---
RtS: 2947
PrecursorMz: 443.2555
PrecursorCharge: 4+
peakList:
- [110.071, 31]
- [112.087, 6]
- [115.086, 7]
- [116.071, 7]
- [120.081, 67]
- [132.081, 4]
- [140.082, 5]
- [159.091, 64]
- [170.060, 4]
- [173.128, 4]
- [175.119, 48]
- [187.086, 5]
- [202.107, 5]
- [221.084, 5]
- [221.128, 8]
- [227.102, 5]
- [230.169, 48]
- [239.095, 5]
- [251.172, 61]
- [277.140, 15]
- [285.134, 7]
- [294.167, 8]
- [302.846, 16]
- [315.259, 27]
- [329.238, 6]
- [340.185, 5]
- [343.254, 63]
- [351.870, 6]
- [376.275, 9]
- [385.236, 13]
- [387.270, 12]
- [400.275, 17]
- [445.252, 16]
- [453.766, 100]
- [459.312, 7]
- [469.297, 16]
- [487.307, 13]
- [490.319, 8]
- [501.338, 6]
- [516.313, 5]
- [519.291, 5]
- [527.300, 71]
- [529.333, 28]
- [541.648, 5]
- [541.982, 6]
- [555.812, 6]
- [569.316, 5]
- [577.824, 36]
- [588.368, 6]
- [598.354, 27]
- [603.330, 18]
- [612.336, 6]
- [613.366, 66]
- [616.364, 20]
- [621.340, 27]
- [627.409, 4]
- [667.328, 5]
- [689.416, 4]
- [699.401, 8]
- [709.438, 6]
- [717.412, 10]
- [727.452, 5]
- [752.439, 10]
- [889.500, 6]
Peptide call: (tmt)-LWSTFHRPELVR
Match confidence: secure, 99%
Close rivals: n/a
Chemical formula: C80[13C]4H129N22[15N]O19
Mass error: -0.6 ppm
Protein's organism: Mus musculus
Order taken from the database: L10-V11
Peak identities: 453.766 is y_7^2 | 527.300 is y_8^2 | 120.081 is immonium F | 613.366 is y_5 | 159.091 is immonium W | 343.254 is b_1 | 175.119 is y_1 | 230.169 is whole tag | 577.824 is y_9^2 | 110.071 is immonium H | 529.333 is b_2 | 315.259 is a_1 | 598.354 is b_3-18 | 621.340 is y_10^2 | 616.364 is b_3 | 302.846 is y_7^3 | 445.252 is y_7-17^2 | 385.236 is y_6^2 | 387.270 is y_3 | 752.439 is y_6-17 | 717.412 is b_4 | 294.167 is internal-HR | 699.401 is b_4-18 | 285.134 is internal-FH | 612.336 is y_10-18^2 | 351.870 is y_8^3 | 501.338 is a_2 | 889.500 is y_7-17 | 588.368 is a_3 | 112.087 is immonium R-17 | 516.313 is y_4 | 227.102 is internal-PE | 569.316 is y_9-17^2 | 340.185 is internal-PEL | 689.416 is a_4

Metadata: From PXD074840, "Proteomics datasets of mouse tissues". Species sampled: Mus musculus. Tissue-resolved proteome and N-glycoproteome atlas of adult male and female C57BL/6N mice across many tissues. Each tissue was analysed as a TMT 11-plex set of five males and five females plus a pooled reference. The sample: strain: C57BL/6N; sex: male and female mixed in TMT set. The protein sample was treated with trypsin for digestion. Spectra were recorded on Orbitrap Exploris 240 using HCD fragmentation.